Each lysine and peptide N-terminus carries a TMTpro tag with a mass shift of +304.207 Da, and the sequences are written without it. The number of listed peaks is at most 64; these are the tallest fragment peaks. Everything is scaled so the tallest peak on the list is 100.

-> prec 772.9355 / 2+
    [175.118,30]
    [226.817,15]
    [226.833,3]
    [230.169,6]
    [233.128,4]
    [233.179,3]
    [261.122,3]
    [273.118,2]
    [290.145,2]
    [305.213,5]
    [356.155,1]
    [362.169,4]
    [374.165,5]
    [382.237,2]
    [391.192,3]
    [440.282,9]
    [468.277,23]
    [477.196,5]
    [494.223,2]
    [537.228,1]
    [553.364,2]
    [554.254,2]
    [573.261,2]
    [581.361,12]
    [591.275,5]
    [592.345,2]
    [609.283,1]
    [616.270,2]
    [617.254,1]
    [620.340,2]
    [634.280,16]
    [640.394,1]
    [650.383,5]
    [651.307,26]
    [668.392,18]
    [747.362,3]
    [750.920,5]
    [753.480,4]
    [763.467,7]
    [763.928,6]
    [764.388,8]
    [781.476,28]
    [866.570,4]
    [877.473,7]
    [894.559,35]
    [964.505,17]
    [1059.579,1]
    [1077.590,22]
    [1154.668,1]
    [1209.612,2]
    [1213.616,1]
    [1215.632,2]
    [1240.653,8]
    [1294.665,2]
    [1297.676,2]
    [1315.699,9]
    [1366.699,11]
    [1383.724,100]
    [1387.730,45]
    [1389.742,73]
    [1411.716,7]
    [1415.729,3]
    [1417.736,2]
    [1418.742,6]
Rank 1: YLSLLPYTDR, probability 99%
Formula: C66[13C]7H114N14[15N]2O20 | Mass error: -0.4 ppm | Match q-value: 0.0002 | Order not fixed by the main ion series: none
Peaks accounted for: 175.118 (y1) | 290.145 (y2) | 391.192 (y3) | 554.254 (y4) | 651.307 (y5) | 764.388 (y6) | 877.473 (y7) | 964.505 (y8) | 1077.590 (y9) | 468.277 (b1) | 581.361 (b2) | 668.392 (b3) | 781.476 (b4) | 894.559 (b5) | 1154.668 (b7) | 273.118 (y2-NH3) | 374.165 (y3-NH3) | 537.228 (y4-NH3) | 634.280 (y5-NH3) | 747.362 (y6-NH3) | 1059.579 (y9-H2O) | 650.383 (b3-H2O) | 763.467 (b4-H2O) | 440.282 (a1) | 553.364 (a2) | 640.394 (a3) | 753.480 (a4) | 866.570 (a5) | 763.928 (prec-H2O 2+) | 233.128 (internal PY-CO) | 261.122 (internal PY) | 362.169 (internal PYT) | 477.196 (internal PYTD) | 305.213 (intact tag)

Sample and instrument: The protein sample was treated with trypsin for digestion. Instrument | Orbitrap Fusion Lumos.